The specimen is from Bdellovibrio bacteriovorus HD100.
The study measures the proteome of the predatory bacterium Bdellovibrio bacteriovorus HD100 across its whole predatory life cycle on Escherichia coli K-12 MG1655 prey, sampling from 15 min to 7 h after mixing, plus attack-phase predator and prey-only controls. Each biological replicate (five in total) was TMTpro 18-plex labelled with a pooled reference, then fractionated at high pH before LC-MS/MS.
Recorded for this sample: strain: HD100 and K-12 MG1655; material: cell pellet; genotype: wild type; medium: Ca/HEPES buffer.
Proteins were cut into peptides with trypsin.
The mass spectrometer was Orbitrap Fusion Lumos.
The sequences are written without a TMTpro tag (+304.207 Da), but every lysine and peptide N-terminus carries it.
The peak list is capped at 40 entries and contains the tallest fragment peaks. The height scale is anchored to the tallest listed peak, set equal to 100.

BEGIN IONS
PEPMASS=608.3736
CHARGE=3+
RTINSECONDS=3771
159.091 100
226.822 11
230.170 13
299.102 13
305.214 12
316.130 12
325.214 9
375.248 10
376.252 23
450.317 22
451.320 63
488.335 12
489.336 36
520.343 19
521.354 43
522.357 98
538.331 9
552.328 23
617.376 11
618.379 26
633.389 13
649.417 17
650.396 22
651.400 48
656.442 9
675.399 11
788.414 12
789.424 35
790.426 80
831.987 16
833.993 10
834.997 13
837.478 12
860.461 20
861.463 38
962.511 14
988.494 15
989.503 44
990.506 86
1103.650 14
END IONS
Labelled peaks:
305.214	tag ion
325.214	y3(2+)
451.320	y1
552.328	b7(2+)
649.417	y3
656.442	b3-NH3
1103.650	b7
Proposed peptide: RLVPGFEAPTK
Est. probability: 60%
Alternative assignments: ALENRAEVLAK via the M+1 peak 10%
Neutral mass: 1822.099 Da